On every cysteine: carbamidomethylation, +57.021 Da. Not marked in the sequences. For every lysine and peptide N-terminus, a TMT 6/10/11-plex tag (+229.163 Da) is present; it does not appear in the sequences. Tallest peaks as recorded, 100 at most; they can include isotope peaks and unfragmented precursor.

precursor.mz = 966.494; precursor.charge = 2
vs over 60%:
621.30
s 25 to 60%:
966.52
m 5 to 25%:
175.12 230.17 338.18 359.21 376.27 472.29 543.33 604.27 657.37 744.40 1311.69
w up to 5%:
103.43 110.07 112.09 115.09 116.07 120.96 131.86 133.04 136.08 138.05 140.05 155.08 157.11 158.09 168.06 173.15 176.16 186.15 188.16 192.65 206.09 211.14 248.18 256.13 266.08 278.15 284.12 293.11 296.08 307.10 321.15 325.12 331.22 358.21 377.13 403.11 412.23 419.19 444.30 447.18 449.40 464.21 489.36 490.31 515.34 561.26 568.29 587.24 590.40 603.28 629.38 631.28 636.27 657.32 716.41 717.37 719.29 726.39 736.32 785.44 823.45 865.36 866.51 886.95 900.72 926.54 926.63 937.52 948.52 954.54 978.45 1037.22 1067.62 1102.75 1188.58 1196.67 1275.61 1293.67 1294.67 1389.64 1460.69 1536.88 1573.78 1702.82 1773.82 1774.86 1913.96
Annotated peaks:
- 112.09: R-17 immonium
- 136.08: Y immonium
- 155.08: PG internal
- 157.11: y(1)-18
- 158.09: y(1)-17
- 175.12: y(1)
- 211.14: PL internal
- 230.17: cleaved tag
- 284.12: PGE internal
- 293.11: EY internal
- 321.15: y(2)-17
- 331.22: a(1)
- 338.18: y(2)
- 359.21: b(1)
- 444.30: a(2)
- 447.18: PGEY internal
- 472.29: b(2)
- 515.34: a(3)
- 543.33: b(3)
- 568.29: PLLED internal
- 603.28: y(5)-18
- 604.27: y(5)-17
- 621.30: y(5)
- 629.38: a(4)
- 657.37: b(4)
- 716.41: a(5)
- 719.29: y(6)-17
- 726.39: b(5)-18
- 736.32: y(6)
- 744.40: b(5)
- 823.45: b(6)-18
- 865.36: y(7)
- 937.52: b(7)-17
- 954.54: b(7)
- 978.45: y(8)
- 1067.62: b(8)
- 1188.58: y(10)
- 1196.67: b(9)
- 1275.61: y(11)
- 1293.67: b(10)-18
- 1294.67: b(10)-17
- 1311.69: b(10)
- 1460.69: y(13)
- 1573.78: y(14)
Candidate peptides:
1) EIANSPLLEDPGEYR, confident
Formula: C82[13C]4H135N20[15N]O29 | Monoisotopic mass: 1930.9839 Da | Matched intensity: 77% | Backbone bonds with an ion: 11 of 14 | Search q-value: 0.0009 | Source protein: Endoplasmic reticulum metallopeptidase 1 (NEMVEDRAFT_v1g238593, A7RIR1) | Organism: Nematostella vectensis | Order not shown by the fragments: P6-L7, P11-E13

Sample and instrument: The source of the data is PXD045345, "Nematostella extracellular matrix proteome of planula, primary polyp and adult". Organism: Nematostella vectensis. Protease: trypsin. Mass spectrometer: Q Exactive.